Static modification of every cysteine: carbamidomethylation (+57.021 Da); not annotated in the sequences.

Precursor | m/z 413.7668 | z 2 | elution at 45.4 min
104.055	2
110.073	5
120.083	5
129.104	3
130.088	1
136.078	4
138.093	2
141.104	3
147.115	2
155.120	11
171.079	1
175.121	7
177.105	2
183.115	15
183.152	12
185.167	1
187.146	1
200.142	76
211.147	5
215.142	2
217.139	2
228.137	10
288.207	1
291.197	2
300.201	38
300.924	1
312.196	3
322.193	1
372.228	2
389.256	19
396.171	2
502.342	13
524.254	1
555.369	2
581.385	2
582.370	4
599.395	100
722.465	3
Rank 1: NLPITIR (confidence 95%)
Mods: none; Monoisotopic mass: 825.5072 Da; Precursor mass error: +14.3 ppm; Matched intensity: 81%; Backbone bonds with an ion: 5 of 6; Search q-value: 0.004; Protein: Alpha-ketoacid dehydrogenase subunit beta (RAK27_16745, A0AAW9KDU2); Species: Carnobacterium maltaromaticum; Stretches of unproven order: N1-L2
Matched peaks:
ion	m/z
y1	175.121
y2	288.207
y3	389.256
y4	502.342
y5	599.395
y5 2+	300.201
b2	228.137
y3-NH3	372.228
y5-H2O	581.385
y5-NH3	582.370
y5-H2O 2+	291.197
a2	200.142
internal LP-CO	183.152
internal IT-CO	187.146
internal LP	211.147
internal IT	215.142
internal PIT	312.196

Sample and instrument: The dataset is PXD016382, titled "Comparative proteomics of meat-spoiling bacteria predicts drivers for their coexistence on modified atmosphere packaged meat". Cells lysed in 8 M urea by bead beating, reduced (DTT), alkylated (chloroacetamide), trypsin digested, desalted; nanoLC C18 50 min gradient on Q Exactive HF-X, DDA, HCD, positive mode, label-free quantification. Conditions of this sample: material: bacterial cells; medium: meat simulation medium; time: exponential growth phase. The sample was digested using trypsin. Mass spectrometer Q Exactive HF-X, fragmentation HCD.